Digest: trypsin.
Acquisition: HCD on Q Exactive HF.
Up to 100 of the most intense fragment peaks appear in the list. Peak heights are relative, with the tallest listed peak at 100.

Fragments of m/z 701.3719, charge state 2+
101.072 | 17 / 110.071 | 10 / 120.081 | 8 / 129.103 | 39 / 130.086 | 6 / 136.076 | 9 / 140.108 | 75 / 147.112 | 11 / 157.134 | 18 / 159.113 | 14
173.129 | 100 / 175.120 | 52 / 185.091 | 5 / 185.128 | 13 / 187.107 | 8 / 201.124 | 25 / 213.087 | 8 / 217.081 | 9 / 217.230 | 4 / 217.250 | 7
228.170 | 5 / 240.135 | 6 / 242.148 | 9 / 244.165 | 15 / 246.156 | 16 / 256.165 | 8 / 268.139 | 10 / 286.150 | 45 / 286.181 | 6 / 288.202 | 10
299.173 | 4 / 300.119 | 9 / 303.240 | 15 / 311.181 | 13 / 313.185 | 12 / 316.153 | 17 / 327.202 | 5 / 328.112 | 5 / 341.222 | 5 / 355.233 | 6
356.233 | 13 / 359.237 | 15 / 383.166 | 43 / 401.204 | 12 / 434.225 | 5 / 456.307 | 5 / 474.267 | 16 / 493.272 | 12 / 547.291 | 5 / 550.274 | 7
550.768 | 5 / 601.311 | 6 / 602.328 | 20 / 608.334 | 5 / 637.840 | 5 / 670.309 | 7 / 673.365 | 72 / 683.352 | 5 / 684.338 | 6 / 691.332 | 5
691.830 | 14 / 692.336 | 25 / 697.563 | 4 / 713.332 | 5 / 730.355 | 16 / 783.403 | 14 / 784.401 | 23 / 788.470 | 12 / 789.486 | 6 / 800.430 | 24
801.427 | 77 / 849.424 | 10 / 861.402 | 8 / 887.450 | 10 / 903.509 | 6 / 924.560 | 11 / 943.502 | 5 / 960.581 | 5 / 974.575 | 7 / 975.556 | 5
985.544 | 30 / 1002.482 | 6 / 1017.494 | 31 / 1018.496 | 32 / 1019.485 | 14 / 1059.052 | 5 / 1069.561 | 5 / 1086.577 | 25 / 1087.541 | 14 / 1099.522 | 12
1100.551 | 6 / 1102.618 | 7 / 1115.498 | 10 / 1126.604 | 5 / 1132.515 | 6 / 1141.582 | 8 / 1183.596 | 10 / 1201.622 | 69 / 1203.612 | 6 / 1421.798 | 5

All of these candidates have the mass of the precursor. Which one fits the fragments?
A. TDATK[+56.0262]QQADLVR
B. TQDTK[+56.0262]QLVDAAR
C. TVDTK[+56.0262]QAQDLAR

C, that is, TVDTK[+56.0262]QAQDLAR.

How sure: fairly high, 90%
Annotation:
175.120  y1
246.156  y2
359.237  y3
474.267  y4
602.328  y5
673.365  y6
801.427  y7
985.544  y8
493.272  y8^2
1086.577  y9
1201.622  y10
201.124  b2
316.153  b3
601.311  b5
800.430  b7
784.401  y7-NH3
1069.561  y9-NH3
1183.596  y10-H2O
783.403  b7-NH3
173.129  a2
157.134  int. LA-CO
185.128  int. LA
217.081  int. DT
401.204  int. DTK[+56.0262]
101.072  immonium Q